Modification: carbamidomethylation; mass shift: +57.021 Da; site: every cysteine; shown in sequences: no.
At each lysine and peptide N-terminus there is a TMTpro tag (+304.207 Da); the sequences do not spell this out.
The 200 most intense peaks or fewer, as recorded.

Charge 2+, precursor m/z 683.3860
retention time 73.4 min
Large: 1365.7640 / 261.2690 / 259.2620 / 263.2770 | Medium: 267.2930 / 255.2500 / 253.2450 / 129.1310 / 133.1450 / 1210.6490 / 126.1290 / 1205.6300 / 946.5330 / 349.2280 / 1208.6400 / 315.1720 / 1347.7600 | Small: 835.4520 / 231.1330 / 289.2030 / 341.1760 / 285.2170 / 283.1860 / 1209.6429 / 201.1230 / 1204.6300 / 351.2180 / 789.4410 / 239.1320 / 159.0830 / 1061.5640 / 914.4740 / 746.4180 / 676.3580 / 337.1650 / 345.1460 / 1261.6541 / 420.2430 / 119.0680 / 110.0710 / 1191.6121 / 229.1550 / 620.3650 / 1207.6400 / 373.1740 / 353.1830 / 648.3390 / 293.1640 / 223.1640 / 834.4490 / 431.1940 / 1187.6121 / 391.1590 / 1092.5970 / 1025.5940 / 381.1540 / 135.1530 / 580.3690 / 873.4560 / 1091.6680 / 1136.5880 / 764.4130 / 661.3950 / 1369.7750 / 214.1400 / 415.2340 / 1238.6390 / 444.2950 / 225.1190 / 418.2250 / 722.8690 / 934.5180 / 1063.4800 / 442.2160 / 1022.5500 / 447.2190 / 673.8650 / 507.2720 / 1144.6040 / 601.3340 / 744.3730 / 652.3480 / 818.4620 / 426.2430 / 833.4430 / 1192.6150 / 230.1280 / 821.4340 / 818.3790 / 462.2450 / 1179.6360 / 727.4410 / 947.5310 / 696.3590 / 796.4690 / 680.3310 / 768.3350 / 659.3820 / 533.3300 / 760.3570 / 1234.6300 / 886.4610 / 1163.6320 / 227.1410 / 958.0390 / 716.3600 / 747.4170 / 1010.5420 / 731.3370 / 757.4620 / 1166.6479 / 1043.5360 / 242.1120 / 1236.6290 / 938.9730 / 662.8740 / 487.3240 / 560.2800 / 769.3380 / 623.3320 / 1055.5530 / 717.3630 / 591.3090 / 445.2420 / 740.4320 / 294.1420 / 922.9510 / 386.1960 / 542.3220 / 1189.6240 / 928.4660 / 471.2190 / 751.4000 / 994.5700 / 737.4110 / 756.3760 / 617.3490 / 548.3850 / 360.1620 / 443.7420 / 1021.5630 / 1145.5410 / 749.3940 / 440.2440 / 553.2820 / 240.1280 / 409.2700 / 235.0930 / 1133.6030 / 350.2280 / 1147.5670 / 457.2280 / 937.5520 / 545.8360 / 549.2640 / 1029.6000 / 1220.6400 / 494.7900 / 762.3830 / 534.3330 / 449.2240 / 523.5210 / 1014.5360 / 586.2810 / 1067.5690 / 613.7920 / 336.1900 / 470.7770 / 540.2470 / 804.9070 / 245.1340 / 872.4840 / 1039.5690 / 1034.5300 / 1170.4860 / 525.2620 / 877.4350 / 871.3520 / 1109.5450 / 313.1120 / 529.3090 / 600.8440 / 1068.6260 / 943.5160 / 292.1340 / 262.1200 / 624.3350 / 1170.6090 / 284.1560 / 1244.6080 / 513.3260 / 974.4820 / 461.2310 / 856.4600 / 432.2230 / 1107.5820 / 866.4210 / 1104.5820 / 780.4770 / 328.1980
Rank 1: DLSSGAVSAVR (confidence 0.90)
Theoretical neutral mass: 1364.7584 Da; Precursor mass error: -0.7 ppm; Measured neutral mass: 1364.757 Da
Explained peaks:
| m/z | ion |
|---|---|
| 126.1290 | reporter |
| 129.1310 | reporter |
| 133.1450 | reporter |
| 135.1530 | reporter |
| 328.1980 | y(3)-NH3+ |
| 415.2340 | y(4)-NH3+ |
| 420.2430 | b(1)+ |
| 533.3300 | b(2)+ |
| 534.3330 | b(2)+ isotope |
| 620.3650 | b(3)+ |
| 659.3820 | y(7)+ |
| 746.4180 | y(8)+ |
| 747.4170 | y(8)+ isotope |
| 764.4130 | b(5)+ |
| 833.4430 | y(9)+ |
| 835.4520 | b(6)+ |
| 934.5180 | b(7)+ |
| 946.5330 | y(10)+ |
| 947.5310 | y(10)+ isotope |
| 1021.5630 | b(8)+ |
| 1092.5970 | b(9)+ |
| 1365.7640 | parent+ |

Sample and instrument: The sample was prepared from Cricetulus griseus. Conditions of this sample: run type: fraction series; strain: CHO-K1 GS; material: cells; extract: tryptic peptides, high pH reversed-phase fraction; fraction: fraction 2. The protein sample was treated with trypsin for digestion. The instrument used was timsTOF Pro.